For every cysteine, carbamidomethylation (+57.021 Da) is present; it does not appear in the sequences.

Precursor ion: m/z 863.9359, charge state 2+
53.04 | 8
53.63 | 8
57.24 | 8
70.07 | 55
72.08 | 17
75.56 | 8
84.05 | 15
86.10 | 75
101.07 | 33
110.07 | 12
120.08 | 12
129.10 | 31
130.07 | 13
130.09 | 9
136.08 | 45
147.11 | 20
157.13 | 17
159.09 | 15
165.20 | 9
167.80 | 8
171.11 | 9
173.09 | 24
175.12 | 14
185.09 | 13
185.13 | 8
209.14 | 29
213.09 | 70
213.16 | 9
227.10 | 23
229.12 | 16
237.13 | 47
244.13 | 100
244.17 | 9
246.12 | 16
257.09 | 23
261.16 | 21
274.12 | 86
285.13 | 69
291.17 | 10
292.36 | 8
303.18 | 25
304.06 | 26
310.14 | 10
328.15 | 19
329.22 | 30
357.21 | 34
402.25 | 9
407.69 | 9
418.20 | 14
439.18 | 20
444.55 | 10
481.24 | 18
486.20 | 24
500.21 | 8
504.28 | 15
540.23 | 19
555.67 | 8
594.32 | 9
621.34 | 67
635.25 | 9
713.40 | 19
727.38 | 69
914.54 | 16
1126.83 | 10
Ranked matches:
1. WSPDPETPLTVAAAGSK (fairly high)
PTMs: none
Chemical formula: C77H119N19O26
Theoretical neutral mass: 1725.8574 Da
Mass error: -0.1 ppm
Intensity explained: 40%
Bond coverage: 6 of 16
Source protein: Periodic tryptophan protein 1 (CNAG_04694, J9VY31)
Residues: 514-530
Organism: Cryptococcus neoformans
Measured neutral mass: 1725.857 Da
Order not shown by the fragments: W1-S2, P3-D4, P5-T7, P8-V11, G15-S16
Ion assignments:
y1 147.11
y3 291.17
y6 504.28
y10 914.54
y13 2+ 621.34
y15 2+ 727.38
b2 274.12
b4 486.20
y1-H2O 129.10
y1-NH3 130.09
a2 246.12
int PDP 310.14
int PET 328.15
int PDPE 439.18
int PDPET 540.23
Imm-P 70.07
Imm-V 72.08
Imm-E-H2O 84.05
Imm-L/I 86.10
Imm-W 159.09

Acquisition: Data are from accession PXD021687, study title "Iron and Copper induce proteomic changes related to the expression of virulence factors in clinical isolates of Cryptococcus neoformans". Organism: Cryptococcus neoformans VNI. Conditions of this sample: strain: clinical isolate 2807 (VNI); material: cytoplasmic protein extract of yeast cells; medium: minimal medium. Digested with trypsin. Measurements were performed with Q Exactive HF as the instrument.